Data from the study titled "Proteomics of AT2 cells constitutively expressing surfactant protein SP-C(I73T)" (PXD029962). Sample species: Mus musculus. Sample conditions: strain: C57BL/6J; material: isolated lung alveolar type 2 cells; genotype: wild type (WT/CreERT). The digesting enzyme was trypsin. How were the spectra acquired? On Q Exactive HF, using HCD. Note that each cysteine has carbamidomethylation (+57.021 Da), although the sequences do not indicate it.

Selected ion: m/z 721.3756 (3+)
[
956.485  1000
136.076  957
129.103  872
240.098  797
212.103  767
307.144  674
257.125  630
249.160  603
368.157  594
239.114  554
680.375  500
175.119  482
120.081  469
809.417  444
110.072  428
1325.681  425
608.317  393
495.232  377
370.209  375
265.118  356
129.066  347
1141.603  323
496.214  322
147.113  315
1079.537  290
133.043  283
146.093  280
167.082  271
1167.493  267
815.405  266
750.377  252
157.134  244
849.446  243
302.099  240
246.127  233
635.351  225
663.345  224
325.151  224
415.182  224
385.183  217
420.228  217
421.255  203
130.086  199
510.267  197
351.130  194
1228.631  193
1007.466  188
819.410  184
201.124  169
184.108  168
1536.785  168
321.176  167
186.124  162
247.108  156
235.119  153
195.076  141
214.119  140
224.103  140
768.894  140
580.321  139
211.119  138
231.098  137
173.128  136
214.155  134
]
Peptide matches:
- QQQQIPNPSGKFEGLSTFR [99%]
Formula: C95H148N28O30
Calculated monoisotopic mass: 2161.0916 Da
Mass error: +6.2 ppm
Neutral mass: 2161.105 Da
Order not fixed by the main ion series: Q4-I5, P6-N7, G10-K11, G14-L15, S16-F18
Identified fragments: {"120.081": "imm. F", "173.128": "int LS-CO", "175.119": "y1", "184.108": "int PN-CO", "186.124": "int GK", "201.124": "int LS", "212.103": "int PN", "239.114": "b2-H2O", "240.098": "b2-NH3", "257.125": "b2", "368.157": "b3-NH3", "370.209": "int QQI", "385.183": "b3", "420.228": "int SGKF", "495.232": "b4-H2O", "496.214": "b4-NH3", "510.267": "y4", "608.317": "b5-H2O", "663.345": "y12 2+", "680.375": "y6", "768.894": "y14 2+", "809.417": "y7", "819.410": "b7-H2O", "956.485": "y8", "1141.603": "y10", "1228.631": "y11", "1325.681": "y12", "1536.785": "y14"}